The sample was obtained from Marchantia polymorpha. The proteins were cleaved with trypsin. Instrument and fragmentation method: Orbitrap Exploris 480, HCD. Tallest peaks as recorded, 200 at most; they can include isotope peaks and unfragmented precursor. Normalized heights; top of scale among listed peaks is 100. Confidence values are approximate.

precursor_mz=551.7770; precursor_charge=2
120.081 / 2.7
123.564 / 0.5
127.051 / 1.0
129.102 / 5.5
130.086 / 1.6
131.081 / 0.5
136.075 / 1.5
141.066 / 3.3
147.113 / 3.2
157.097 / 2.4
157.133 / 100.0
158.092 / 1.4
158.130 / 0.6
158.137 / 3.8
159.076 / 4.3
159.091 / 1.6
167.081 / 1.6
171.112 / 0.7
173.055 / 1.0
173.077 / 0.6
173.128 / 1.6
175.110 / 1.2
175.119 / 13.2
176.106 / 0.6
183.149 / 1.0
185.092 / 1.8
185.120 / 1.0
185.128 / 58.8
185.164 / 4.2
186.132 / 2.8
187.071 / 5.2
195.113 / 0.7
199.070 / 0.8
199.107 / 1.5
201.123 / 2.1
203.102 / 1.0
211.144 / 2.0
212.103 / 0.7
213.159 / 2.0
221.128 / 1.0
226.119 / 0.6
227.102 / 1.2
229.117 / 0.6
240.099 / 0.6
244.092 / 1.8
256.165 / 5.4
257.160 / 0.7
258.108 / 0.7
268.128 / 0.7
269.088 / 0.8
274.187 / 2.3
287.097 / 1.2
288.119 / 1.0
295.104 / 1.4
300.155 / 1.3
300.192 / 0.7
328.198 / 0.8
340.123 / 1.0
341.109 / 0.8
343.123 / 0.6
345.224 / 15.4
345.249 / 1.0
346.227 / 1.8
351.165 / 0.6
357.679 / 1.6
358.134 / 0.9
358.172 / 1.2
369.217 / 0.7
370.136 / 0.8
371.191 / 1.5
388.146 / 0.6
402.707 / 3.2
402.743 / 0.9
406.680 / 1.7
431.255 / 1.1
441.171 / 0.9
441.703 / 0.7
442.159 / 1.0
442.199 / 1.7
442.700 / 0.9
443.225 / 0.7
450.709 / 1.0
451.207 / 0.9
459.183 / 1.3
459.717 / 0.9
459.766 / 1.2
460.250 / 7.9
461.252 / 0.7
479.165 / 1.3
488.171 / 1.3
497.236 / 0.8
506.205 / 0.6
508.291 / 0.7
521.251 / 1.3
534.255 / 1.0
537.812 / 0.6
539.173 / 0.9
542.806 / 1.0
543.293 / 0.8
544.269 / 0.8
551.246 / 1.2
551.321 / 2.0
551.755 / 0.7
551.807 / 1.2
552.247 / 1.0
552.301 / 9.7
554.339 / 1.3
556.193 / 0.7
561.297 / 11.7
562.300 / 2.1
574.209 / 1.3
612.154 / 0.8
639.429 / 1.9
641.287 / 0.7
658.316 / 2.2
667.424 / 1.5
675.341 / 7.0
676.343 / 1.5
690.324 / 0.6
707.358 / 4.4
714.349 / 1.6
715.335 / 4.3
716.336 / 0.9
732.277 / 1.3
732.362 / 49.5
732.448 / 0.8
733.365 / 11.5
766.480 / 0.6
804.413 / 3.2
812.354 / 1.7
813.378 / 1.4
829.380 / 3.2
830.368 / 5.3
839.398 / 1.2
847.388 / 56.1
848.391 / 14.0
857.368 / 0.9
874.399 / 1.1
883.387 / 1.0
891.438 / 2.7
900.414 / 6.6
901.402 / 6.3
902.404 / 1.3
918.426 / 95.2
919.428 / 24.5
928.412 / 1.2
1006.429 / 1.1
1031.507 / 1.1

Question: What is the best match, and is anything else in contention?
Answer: ALADGNTDAVR
Confidence: very strong, 99%
Competing matches: none

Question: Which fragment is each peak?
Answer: 157.133 a2, 918.426 y9, 185.128 b2, 847.388 y8, 732.362 y7, 919.428 y9 isotope, 345.224 y3, 848.391 y8 isotope, 175.119 y1, 561.297 y5, 733.365 y7 isotope, 460.250 y4, 675.341 y6, 900.414 y9-H2O, 901.402 y9-NH3, 256.165 b3, 830.368 y8-NH3, 187.071 internal-AD, 715.335 y7-NH3, 159.076 internal-AD-CO, 158.137 a2 isotope, 186.132 b2 isotope, 274.187 y2, 658.316 y6-NH3, 562.300 y5 isotope, 244.092 internal-ADG, 346.227 y3 isotope, 714.349 y7-H2O, 357.679 y7-H2O²⁺, 676.343 y6 isotope, 371.191 b4, 158.092 y1-NH3, 902.404 y9-NH3 isotope, 300.155 internal-LAD, 358.172 y7-NH3²⁺, 287.097 internal-DGN, 1031.507 y10, 173.055 internal-DG, 450.709 y9-H2O²⁺, 288.119 internal-TDA, 451.207 y9-H2O²⁺ isotope, 716.336 y7-NH3 isotope, 459.717 y9²⁺, 358.134 internal-ADGN, 544.269 y5-NH3, 543.293 y5-H2O, 328.198 y3-NH3, 257.160 y2-NH3, 443.225 y4-NH3, 171.112 internal-AV, 461.252 y4 isotope, 388.146 internal-DGNT